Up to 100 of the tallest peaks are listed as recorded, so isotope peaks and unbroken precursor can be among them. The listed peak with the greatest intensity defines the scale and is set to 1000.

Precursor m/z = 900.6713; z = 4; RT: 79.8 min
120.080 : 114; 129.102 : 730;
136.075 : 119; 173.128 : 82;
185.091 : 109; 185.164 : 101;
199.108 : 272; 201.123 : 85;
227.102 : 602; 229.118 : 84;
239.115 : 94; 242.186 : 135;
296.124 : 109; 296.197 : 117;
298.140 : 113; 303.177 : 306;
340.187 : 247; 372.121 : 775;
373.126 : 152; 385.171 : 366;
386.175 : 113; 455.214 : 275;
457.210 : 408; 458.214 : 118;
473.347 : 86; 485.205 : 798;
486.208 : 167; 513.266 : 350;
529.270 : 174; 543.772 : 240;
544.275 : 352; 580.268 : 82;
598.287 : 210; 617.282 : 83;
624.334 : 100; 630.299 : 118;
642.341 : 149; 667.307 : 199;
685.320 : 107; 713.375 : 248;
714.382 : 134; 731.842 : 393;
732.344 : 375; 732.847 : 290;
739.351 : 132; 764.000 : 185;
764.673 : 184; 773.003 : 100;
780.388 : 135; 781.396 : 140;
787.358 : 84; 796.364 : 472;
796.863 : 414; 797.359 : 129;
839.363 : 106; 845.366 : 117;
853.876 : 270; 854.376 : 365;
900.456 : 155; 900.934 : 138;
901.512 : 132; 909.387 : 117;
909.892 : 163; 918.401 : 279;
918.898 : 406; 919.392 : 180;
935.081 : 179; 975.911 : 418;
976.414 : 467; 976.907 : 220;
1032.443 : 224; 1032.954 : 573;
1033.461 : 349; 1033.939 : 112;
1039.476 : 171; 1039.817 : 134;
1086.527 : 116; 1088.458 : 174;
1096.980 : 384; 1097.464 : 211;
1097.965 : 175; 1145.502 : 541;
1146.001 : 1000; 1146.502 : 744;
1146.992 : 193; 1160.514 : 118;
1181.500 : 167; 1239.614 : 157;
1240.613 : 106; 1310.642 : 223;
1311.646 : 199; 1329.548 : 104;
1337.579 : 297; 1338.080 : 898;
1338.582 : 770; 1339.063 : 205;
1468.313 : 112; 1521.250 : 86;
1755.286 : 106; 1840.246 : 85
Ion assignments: y2 +QR (303.177), y4 +PE (529.270), y8 (1086.527), y8^2 (543.772), y12^2 (731.842), y13^2 +E (796.364), y14^2 +D (853.876), y15^2 +E (918.401), y16^2 +D (975.911), y17^2 +L (1032.443), y18^2 +E (1096.980), y19^2 +P (1145.502), y19^3 (764.000), y23^2 (1337.579), b3 +[Gln->pyro-Glu]-QEM (372.121), b4 +L (485.205), b5 +L (598.287), b6 +S (685.320), b11 (1239.614), y13-H2O^2 (787.358), y14-NH3^2 (845.366), y15-H2O^2 (909.387), y15-NH3^2 (909.892), y18-NH3^2 (1088.458), b6-H2O (667.307), b7-H2O (780.388), a4 (457.210), internal EAP (298.140), internal PEL (340.187), internal PSEA (385.171), internal PELD (455.214), Imm-F (120.080), b3 13C (373.126), internal PSEA 13C (386.175), a4 13C (458.214), b4 13C (486.208), y12^2 13C (732.344), y12^2 13C2 (732.847), y13^2 13C (796.863), y13^2 13C2 (797.359), y14^2 13C (854.376), y15^2 13C (918.898), y15^2 13C2 (919.392), y16^2 13C (976.414), y16^2 13C2 (976.907), y19^2 13C (1146.001), y19^2 13C2 (1146.502), b11 13C (1240.613), y23^2 13C (1338.080), y23^2 13C2 (1338.582)
Candidates:
1) [Gln->pyro-Glu]-QEMLLSLKPSEAPELDEDEGFGDWSQRPEQR (99%)
Mods: cyclisation to pyroglutamate on the N-terminus
Molecular formula: C155H235N41O56S
Calculated mass: 3598.6522 Da
Bond coverage: 17 of 30
Protein match: Lymphocyte-specific protein 1 (LSP1, P33241)
Protein's organism: Homo sapiens
Measured neutral mass: 3598.656 Da
Order not fixed by the main ion series: Q1-M3, L7-K8, P9-E11, G20-D23, W24-R27, P28-E29, Q30-R31

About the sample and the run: organism=Homo sapiens. Sample conditions: clinical group: histologically normal; time: adult; material: B cells; extract: basic reversed-phase peptide fractionation; method: basic reversed-phase fractionation, LTQ Orbitrap Elite; fraction: 08. The digest was prepared with trypsin. Fragmentation by HCD.